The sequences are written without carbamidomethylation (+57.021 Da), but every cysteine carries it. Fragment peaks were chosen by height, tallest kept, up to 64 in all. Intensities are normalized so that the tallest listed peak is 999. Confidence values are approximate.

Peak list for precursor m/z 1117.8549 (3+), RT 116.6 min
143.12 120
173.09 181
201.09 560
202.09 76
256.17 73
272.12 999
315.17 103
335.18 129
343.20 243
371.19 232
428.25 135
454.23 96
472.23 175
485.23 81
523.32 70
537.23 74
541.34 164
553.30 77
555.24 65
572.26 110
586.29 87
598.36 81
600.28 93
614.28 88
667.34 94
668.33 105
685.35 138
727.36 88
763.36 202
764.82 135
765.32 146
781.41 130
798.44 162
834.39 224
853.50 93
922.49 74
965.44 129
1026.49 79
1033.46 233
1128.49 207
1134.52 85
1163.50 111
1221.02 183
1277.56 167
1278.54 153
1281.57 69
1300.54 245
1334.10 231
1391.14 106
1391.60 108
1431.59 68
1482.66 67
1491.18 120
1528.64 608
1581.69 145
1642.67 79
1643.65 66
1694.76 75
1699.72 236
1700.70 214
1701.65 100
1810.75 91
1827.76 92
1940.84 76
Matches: {"AEAVNSLLIDNGDVLQGNPMGDYMAYQHGMK": "secure"}
Modified residues: none; Calculated mass: 3350.5370 Da; Mass error: +1.8 ppm; Share of listed intensity explained: 72%; Bonds covered: 22 of 30; Neutral mass: 3350.543 Da; Order not shown by the fragments: A1-E2, N5-S6, N11-V14, G21-D22, G29-K31
Annotation: a2 at 173.09, b2 at 201.09, b3 at 272.12, int. NSL at 315.17, y3 at 335.18, a4 at 343.20, b4 at 371.19, int. NSLL at 428.25, y4 at 472.23, b6-17 at 555.24, b6 at 572.26, y5 at 600.28, b7-18 at 667.34, b7-17 at 668.33, b7 at 685.35, y6 at 763.36, y13(2+) at 764.82, y13(2+)+i at 765.32, b8-17 at 781.41, b8 at 798.44, y7 at 834.39, y8 at 965.44, y9 at 1128.49, y21(2+) at 1163.50, y22(2+) at 1221.02, y23(2+) at 1277.56, y11 at 1300.54, y24(2+) at 1334.10, y12 at 1431.59, y27-17(2+) at 1482.66, y27(2+) at 1491.18, y13 at 1528.64, y14 at 1642.67, y15 at 1699.72, y16-17 at 1810.75, y16 at 1827.76, y17 at 1940.84
Probably co-isolated: ALAITALGNEFTPAGEM(ox)IDER (2+, m/z 1118.05): b3 at 256.17, b6 at 541.34, y9 at 1033.46, y11 at 1281.57, y14 at 1581.69, y15 at 1694.76

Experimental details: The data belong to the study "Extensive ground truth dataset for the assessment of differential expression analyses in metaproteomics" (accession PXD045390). Cleavage enzyme: trypsin. The fragmentation method was HCD, and the measurements were made on Orbitrap Exploris 480.